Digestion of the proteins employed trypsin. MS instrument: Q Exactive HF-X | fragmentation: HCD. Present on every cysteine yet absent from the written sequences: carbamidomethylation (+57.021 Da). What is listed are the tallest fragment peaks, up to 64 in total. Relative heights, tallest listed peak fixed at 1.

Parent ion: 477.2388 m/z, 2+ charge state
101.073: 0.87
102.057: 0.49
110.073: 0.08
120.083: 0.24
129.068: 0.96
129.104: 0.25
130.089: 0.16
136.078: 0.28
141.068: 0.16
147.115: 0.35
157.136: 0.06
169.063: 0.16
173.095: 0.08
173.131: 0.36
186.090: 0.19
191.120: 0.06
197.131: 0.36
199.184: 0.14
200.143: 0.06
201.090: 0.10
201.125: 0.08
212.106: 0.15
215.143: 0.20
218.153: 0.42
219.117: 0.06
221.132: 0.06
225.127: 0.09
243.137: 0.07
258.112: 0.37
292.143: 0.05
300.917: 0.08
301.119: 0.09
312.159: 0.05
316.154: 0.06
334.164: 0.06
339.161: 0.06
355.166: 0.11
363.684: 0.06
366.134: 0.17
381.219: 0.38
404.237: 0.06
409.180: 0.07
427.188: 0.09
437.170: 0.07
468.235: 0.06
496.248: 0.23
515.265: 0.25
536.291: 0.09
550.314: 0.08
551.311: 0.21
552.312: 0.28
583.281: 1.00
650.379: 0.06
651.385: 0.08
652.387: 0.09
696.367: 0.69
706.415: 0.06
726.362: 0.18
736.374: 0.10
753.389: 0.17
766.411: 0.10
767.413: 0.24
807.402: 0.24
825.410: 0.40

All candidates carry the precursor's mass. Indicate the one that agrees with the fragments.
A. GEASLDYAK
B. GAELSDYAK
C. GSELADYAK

B, i.e. GAELSDYAK. How many b and y ions does each candidate match? 6 for A, 10 for B and 4 for C.

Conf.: secure, 99%
Fragment assignments: [(101.073, "a2"), (102.057, "imm. E"), (129.068, "b2"), (129.104, "y1-H2O"), (130.089, "y1-NH3"), (136.078, "imm. Y"), (147.115, "y1"), (173.095, "internal AE-CO"), (200.143, "y2-H2O"), (201.090, "internal AE"), (201.125, "y2-NH3"), (215.143, "internal EL-CO"), (218.153, "y2"), (225.127, "internal EL-H2O"), (243.137, "internal EL"), (258.112, "b3"), (292.143, "y5++"), (316.154, "internal LSD"), (366.134, "internal SDY"), (381.219, "y3"), (437.170, "internal SDYA"), (468.235, "p-H2O++"), (496.248, "y4"), (583.281, "y5"), (696.367, "y6"), (807.402, "y7-H2O"), (825.410, "y7")]